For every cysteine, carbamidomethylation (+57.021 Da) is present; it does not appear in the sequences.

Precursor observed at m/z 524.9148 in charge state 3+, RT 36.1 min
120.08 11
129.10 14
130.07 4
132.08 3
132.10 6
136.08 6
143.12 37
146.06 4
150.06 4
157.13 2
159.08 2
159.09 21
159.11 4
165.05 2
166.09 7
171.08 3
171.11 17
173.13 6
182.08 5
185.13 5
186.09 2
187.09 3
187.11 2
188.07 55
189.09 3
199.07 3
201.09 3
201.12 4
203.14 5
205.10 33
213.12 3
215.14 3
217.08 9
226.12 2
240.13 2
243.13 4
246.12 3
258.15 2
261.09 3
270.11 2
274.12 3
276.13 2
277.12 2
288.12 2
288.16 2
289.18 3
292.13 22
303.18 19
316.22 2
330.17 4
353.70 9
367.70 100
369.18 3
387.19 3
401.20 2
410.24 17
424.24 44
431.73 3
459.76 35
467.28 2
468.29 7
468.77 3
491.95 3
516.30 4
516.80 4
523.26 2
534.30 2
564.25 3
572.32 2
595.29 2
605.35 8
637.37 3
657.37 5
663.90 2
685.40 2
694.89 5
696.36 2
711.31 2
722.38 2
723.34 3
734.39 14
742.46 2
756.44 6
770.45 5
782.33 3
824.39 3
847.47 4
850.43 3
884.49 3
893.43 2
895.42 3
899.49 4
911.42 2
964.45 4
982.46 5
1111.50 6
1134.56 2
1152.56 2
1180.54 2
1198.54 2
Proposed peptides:
  AVSELAGHQTSAESW, 99%
Mods: none; Molecular formula: C67H101N19O25; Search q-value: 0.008; Source protein: Large ribosomal subunit protein uL4 (RPL4, P36578); Protein positions: 53-67; Measured neutral mass: 1571.723 Da
Interpreted peaks:
  143.12 a(2)+
  159.09 immonium W
  171.11 b(2)+
  187.09 y(1)-H2O+
  205.10 y(1)+
  240.13 b(3)-H2O+
  258.15 b(3)+
  270.11 internal-SAE-H2O
  274.12 y(2)-H2O+
  288.12 internal-SAE
  292.13 y(2)+
  330.17 internal-SEL
  369.18 b(4)-H2O+
  387.19 b(4)+
  401.20 internal-SELA
  1134.56 b(12)-H2O+
  1152.56 b(12)+
Probable co-eluting peptide: RTPLHEIAL [z=2] - y(1)+ 132.10, y(2)+ 203.14, y(3)+ 316.22, b(4)+ 468.29, b(5)+ 605.35, b(6)+ 734.39, b(7)+ 847.47

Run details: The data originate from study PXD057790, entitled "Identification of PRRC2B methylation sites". Biological source: Homo sapiens. Sample details: strain: HEK 293T; extract: chymotrypsin digest. Cleavage enzyme: chymotrypsin. MS/MS on Q Exactive, fragmentation by HCD.